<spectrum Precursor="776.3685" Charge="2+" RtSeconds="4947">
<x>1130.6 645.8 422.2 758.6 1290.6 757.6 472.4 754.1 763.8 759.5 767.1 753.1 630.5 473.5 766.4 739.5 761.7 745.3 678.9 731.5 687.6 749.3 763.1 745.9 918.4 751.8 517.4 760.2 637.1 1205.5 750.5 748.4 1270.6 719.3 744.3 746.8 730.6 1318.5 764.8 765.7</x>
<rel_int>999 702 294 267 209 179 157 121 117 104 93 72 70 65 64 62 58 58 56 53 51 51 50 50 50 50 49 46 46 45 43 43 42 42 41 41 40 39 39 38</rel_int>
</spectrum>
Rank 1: NFC(cam)PDC(cam)AGLGLLSK (prob. 99%)
Chemical formula: C66H106N18O21S2; Monoisotopic mass: 1550.7221 Da; Error: +0.2 ppm; Bonds covered: 9 of 13; Source protein: DnaJ protein homolog XDJ1 (XDJ1, P39102); Location: 226-239; Species: Saccharomyces cerevisiae; Observed mass: 1550.722 Da
Peak assignments: {"422.2": "b3", "517.4": "y5", "630.5": "y6", "645.8": "y12^2+", "687.6": "y7", "719.3": "y13^2+", "758.6": "y8", "759.5": "y8 isotope", "766.4": "a6", "767.1": "precursor-H2O^2+", "1130.6": "y11", "1205.5": "b11", "1290.6": "y12", "1318.5": "b12"}

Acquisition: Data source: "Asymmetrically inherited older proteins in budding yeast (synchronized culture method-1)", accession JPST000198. Derived from Saccharomyces cerevisiae. Sample details: material: daughter cells; treatment: alpha-factor synchronization; time: one cell cycle after G1 release; fraction: fraction 8. For digestion, trypsin was used. Spectra from LTQ Orbitrap. Fragments were measured at unit resolution, so match them within 0.5 m/z.